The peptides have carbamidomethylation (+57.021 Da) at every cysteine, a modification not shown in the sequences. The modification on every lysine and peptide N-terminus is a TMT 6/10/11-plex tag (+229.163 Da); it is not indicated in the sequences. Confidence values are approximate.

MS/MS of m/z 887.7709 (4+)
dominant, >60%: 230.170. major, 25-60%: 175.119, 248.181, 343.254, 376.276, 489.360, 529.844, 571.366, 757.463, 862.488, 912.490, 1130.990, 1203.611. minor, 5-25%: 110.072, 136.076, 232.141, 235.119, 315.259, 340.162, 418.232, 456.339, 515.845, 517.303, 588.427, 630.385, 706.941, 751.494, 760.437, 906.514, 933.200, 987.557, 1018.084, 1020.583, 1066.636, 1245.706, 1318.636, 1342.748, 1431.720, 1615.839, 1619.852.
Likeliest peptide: GMVLAKPGSITPHTKFESEVYVLK
Confidence: high, 99%
Mods: only the fixed ones; Mass error: -3.2 ppm; Explained intensity: 49%; Cleavages seen: 12 of 23; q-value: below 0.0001; Protein match: Elongation factor Tu (tuf, P33171); Protein positions: 300-323; Organism: Synechococcus elongatus; Precursor neutral mass: 3547.054 Da; Order not shown by the fragments: G1-M2, A5-K6, P7-I10, P12-K15, F16-E17, S18-V20
Annotation: immonium H (110.072) | immonium Y (136.076) | whole tag (230.170) | y1 (376.276) | b2 (418.232) | y2 (489.360) | b3 (517.303) | b6 2+ (529.844) | y3 (588.427) | b4 (630.385) | b10 2+ (706.941) | y4 (751.494) | b11 2+ (757.463) | b20 3+ (933.200) | b21 3+ (987.557) | y13 2+ (1018.084) | b22 3+ (1020.583) | y7 (1066.636) | y18 2+ (1245.706) | y9 (1342.748)

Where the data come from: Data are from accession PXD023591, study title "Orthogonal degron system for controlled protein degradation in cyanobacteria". In terms of species, the sample is from Synechococcus elongatus PCC 7942 = FACHB-805. Acetone precipitation, TFE-assisted reduction/alkylation, trypsin/LysC digestion, C18 StageTip cleanup, TMT labelling and pooling; nanoLC C18 125-min gradient on Q Exactive HF-X, top-15 HCD DDA. Experimental condition: strain: PCC 7942; method: TMT labelling, nanoLC-MS/MS Q Exactive HF-X, HCD DDA; mixed conditions: uninduced, 2 h induced, 4 h induced degron system (3 replicates each). enzyme=trypsin.